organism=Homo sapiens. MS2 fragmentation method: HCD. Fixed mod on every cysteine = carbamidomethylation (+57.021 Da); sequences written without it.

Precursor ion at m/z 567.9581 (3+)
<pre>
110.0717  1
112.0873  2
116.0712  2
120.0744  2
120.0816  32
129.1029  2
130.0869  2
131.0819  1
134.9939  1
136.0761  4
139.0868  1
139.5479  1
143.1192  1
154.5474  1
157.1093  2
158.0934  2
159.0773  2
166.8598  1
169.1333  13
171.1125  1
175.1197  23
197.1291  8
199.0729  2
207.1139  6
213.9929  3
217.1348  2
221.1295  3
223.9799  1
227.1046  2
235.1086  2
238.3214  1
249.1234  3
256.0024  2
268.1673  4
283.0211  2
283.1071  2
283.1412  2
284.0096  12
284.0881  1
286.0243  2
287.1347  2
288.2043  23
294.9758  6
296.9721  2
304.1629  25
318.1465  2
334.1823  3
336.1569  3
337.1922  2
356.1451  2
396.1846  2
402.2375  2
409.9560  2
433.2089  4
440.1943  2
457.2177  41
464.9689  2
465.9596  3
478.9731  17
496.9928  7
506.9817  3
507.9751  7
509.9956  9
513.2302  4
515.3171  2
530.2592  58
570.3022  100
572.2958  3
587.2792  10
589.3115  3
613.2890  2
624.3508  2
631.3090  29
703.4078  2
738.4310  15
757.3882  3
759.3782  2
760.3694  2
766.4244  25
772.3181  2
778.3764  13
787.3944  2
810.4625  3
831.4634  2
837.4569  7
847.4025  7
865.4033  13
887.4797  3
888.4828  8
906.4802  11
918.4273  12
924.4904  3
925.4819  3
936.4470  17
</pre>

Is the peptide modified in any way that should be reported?
No reportable modification.

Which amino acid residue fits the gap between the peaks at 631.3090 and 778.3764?
Gap 147.0674: phenylalanine (F), residue mass 147.0684.

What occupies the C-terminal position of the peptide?
Arginine, i.e. R.

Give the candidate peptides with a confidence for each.
RQGDLPVASFTPEER (0.99)

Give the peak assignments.
175.1197  y1 +R
304.1629  y2 +E
433.2089  y3 +E
530.2592  y4 +P
631.3090  y5 +T
778.3764  y6 +F
865.4033  y7 +S
936.4470  y8 +A
457.2177  b4
570.3022  b5 +L
334.1823  b6++ +P
766.4244  b7 +V
837.4569  b8 +A
924.4904  b9 +S
157.1093  y1-H2O
158.0934  y1-NH3
287.1347  y2-NH3
513.2302  y4-NH3
760.3694  y6-H2O
847.4025  y7-H2O
918.4273  y8-H2O
440.1943  b4-NH3
906.4802  b9-H2O
738.4310  a7
131.0819  int AS-CO
143.1192  int VA-CO
159.0773  int AS
169.1333  int PV-CO
171.1125  int VA
197.1291  int PV
207.1139  int SF-CO
221.1295  int FT-CO
227.1046  int PE
235.1086  int SF
249.1234  int FT
268.1673  int PVA
318.1465  int SFT-H2O
336.1569  int SFT
356.1451  int PEE
112.0873  immonium R-NH3
120.0816  immonium F

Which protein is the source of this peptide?
EPM2A-interacting protein 1 (EPM2AIP1, Q7L775), residues 82 to 96.

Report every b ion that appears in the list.
b4, b5, b6, b7, b8 and b9.

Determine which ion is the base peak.
mz=570.3022; ion=b5; description=the first 5 residues (RQGDL), charge 1+

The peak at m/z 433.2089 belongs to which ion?
m/z 433.2089 is due to y3, that is, the last 3 residues (EER), charge 1+.